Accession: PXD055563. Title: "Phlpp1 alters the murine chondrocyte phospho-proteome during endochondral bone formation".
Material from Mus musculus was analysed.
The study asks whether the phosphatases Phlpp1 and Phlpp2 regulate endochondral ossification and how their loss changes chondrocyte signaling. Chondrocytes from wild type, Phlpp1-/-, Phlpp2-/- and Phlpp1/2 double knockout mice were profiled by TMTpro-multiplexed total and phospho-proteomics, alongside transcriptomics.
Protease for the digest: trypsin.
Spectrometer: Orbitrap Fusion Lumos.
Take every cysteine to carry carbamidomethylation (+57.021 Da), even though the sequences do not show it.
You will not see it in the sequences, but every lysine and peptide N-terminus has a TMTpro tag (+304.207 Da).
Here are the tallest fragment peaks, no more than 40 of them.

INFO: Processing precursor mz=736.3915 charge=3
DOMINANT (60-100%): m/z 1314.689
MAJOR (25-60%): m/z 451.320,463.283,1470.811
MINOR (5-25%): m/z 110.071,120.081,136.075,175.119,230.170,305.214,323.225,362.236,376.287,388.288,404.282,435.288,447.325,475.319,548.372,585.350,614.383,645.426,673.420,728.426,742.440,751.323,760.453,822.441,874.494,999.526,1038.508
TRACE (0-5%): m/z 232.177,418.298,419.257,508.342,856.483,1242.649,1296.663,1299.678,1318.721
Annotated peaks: 451.320: y1; 614.383: y2; 728.426: y3; 856.483: y4; 362.236: b1; 463.283: b2; 673.420: b4; 760.453: b5; 874.494: b6; 742.440: b5-18; 435.288: a2; 645.426: a4; 120.081: imm(F); 136.075: imm(Y); 305.214: tag ion
Assignment: GTPLSNFESNQNYK, probability 99%
Mods: only the fixed ones
Chemical formula: C85[13C]14H153N21[15N]4O31
Precursor mass error: +0.5 ppm
Matched intensity: 41%
Cleavages seen: 9 of 13
Protein: Isoleucine--tRNA ligase, cytoplasmic (Iars1, Q8BU30)
Position in protein: 186-199
Neutral mass: 2206.153 Da
Stretches of unproven order: P3-L4, F7-N10